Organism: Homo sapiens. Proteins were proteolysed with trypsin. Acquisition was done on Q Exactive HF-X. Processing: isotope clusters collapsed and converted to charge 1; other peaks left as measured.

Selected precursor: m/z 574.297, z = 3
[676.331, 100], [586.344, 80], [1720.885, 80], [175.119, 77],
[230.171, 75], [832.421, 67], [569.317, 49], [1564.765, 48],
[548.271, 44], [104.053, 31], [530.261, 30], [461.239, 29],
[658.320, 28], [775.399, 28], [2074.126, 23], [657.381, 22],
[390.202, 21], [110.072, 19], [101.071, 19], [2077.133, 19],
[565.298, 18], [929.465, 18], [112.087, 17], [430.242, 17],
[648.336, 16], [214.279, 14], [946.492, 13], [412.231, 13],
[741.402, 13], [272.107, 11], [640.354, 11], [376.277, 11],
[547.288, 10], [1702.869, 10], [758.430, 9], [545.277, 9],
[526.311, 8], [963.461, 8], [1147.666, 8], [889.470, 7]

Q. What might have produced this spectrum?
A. [TMT6plex]-C[Carbamidomethyl]ASQVGMTAPGTRR
Confidence: near certain
Not ruled out: none

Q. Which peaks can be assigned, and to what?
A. 175.119 y(1), 586.344 y(5), 657.381 y(6), 758.430 y(7), 889.470 y(8), 946.492 y(9), 390.202 b(1), 461.239 b(2), 548.271 b(3), 676.331 b(4), 775.399 b(5), 832.421 b(6), 963.461 b(7), 569.317 y(5)-NH3, 640.354 y(6)-NH3, 741.402 y(7)-NH3, 929.465 y(9)-NH3, 530.261 b(3)-H2O, 658.320 b(4)-H2O, 648.336 a(4), 1720.885 prec, 412.231 PGTR internal, 101.071 immonium Q, 104.053 immonium M, 112.087 immonium R-NH3, 230.171 cleaved tag

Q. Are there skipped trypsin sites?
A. Cleavage did not occur after R13; the total is 1.

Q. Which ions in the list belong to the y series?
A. y1, y5, y6, y7, y8 and y9.

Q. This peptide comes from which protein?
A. Calponin-2 (CNN2, Q99439), residues 215 to 228.

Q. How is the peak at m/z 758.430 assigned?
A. The peak at m/z 758.430 belongs to y(7), i.e. the last 7 residues (TAPGTRR), charge 1+.